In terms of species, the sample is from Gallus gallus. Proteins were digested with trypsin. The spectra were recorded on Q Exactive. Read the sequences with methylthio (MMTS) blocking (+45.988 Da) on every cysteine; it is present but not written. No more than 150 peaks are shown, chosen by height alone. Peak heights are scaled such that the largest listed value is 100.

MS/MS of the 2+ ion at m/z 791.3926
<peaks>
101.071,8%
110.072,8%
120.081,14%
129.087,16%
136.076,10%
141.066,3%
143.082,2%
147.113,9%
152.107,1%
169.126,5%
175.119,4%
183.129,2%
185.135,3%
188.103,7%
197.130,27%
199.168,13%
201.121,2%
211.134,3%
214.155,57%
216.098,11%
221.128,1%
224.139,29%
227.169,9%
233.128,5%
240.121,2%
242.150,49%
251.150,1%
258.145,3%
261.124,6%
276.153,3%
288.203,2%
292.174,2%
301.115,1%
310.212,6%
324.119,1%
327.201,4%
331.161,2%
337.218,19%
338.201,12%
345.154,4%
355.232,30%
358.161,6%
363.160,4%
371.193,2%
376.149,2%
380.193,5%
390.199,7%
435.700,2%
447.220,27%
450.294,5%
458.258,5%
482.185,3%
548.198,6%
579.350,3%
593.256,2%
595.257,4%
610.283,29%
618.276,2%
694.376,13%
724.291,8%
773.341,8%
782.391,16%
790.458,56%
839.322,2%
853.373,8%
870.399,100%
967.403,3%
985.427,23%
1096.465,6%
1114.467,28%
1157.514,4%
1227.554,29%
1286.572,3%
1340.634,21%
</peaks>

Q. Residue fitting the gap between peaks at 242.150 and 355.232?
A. The separation is 113.082, consistent with leucine or isoleucine (L/I) at residue mass 113.084.

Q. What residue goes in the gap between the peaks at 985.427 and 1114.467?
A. Peak-to-peak difference 129.040; matches glutamate (E), residue mass 129.043.

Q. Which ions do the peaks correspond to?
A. 147.113 -> y1 | 276.153 -> y2 | 390.199 -> y3 | 447.220 -> y4 | 610.283 -> y5 | 773.341 -> y6 | 870.399 -> y7 | 435.700 -> y7^2+ | 985.427 -> y8 | 1114.467 -> y9 | 1227.554 -> y10 | 1340.634 -> y11 | 242.150 -> b2 | 355.232 -> b3 | 258.145 -> y2-18 | 593.256 -> y5-17 | 853.373 -> y7-17 | 1096.465 -> y9-18 | 224.139 -> b2-18 | 579.350 -> b5-18 | 694.376 -> b6-18 | 101.071 -> a1 | 214.155 -> a2 | 782.391 -> p-18^2+ | 233.128 -> int PY-28 | 261.124 -> int PY | 301.115 -> int GNE | 358.161 -> int IED | 376.149 -> int DPY | 724.291 -> int PYYGNE | 136.076 -> immonium Y

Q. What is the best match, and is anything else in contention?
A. QLIIEDPYYGNEK
Estimated probability: 99%
Alternatives: -

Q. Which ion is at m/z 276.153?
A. The peak at m/z 276.153 is assigned to y2, which represents the last 2 residues (EK), charge 1+.